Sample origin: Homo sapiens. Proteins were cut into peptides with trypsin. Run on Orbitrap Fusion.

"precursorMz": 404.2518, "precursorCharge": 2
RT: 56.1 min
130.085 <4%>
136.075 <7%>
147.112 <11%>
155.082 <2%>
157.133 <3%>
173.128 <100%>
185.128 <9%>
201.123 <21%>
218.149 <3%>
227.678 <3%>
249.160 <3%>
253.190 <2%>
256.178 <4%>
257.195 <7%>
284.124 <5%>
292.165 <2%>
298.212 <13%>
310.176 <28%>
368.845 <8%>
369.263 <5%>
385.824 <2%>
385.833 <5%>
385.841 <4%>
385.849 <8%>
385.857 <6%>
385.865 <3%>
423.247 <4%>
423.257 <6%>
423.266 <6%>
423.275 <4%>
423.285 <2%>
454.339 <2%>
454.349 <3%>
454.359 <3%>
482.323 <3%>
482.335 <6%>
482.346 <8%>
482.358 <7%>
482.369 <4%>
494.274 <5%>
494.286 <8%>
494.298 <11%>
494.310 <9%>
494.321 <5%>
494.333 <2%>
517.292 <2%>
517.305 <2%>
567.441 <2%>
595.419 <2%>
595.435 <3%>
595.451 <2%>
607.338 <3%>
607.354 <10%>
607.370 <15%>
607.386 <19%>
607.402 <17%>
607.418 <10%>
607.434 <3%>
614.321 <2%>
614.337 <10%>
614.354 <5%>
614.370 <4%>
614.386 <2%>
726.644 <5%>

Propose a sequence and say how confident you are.
SLLALYK
Estimated confidence: 0.98

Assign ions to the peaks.
y1-NH3 at 130.085, imm(Y) at 136.075, y1 at 147.112, internal LA-CO at 157.133, a2 at 173.128, internal LA at 185.128, b2 at 201.123, y2-H2O at 292.165, internal LLA at 298.212, y2 at 310.176, y3 at 423.257, y4 at 494.298, y5 at 607.386